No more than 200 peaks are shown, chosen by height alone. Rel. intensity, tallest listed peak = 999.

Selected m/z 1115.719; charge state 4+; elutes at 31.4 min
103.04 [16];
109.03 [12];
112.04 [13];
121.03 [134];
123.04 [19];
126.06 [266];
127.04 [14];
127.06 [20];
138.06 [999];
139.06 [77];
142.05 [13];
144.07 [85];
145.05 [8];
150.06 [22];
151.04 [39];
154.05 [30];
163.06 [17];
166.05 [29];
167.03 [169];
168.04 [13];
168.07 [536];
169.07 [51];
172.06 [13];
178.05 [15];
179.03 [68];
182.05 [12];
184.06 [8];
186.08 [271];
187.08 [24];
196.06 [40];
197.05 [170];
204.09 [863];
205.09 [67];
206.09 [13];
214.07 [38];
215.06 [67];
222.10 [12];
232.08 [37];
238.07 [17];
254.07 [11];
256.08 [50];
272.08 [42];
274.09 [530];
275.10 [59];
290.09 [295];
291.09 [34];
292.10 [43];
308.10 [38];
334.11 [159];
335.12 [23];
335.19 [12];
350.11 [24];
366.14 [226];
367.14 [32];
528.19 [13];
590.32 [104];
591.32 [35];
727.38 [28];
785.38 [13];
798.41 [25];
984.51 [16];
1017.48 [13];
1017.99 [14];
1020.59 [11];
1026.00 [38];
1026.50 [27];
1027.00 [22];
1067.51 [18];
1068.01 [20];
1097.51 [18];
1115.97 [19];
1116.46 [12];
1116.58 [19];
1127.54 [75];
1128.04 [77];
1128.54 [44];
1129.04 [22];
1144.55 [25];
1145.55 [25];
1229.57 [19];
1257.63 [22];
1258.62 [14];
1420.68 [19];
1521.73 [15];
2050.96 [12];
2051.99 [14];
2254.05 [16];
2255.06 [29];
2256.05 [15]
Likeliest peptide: SSLNQTYIC[Carbamidomethyl]SVAHPASSTK plus an N-glycan near 2409 Da; its composition is open
Reliability: 0.90
Close rivals: none in contention
Identified fragments:
- 138.06: HexNAc fragment oxonium
- 139.06: HexNAc fragment oxonium 13C
- 144.07: HexNAc fragment oxonium
- 168.07: HexNAc-2H2O oxonium
- 169.07: HexNAc-2H2O oxonium 13C
- 186.08: HexNAc-H2O oxonium
- 187.08: HexNAc-H2O oxonium 13C
- 204.09: HexNAc oxonium
- 205.09: HexNAc oxonium 13C
- 206.09: HexNAc oxonium 13C2
- 274.09: NeuAc-H2O oxonium
- 275.10: NeuAc-H2O oxonium 13C
- 292.10: NeuAc oxonium
- 335.19: y3
- 366.14: HexHexNAc oxonium
- 367.14: HexHexNAc oxonium 13C
- 528.19: Hex2HexNAc oxonium
- 590.32: y6
- 591.32: y6 13C
- 727.38: y7
- 798.41: y8
- 984.51: y10
- 1026.00: Y0++
- 1026.50: Y0++ 13C
- 1027.00: Y0++ 13C2
- 1127.54: Y1++
- 1128.04: Y1++ 13C
- 1128.54: Y1++ 13C2
- 1129.04: Y1++ 13C3
- 1144.55: y11
- 1145.55: y11 13C
- 1257.63: y12
- 1420.68: y13
- 1521.73: y14
- 2050.96: Y0
- 2254.05: Y1
- 2255.06: Y1 13C
- 2256.05: Y1 13C2

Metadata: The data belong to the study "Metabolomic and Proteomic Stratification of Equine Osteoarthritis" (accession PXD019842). Organism: Equus caballus. The sample: material: synovial fluid; extract: native (no depletion). The peptides result from digestion with trypsin. The mass spectrometer was Q Exactive.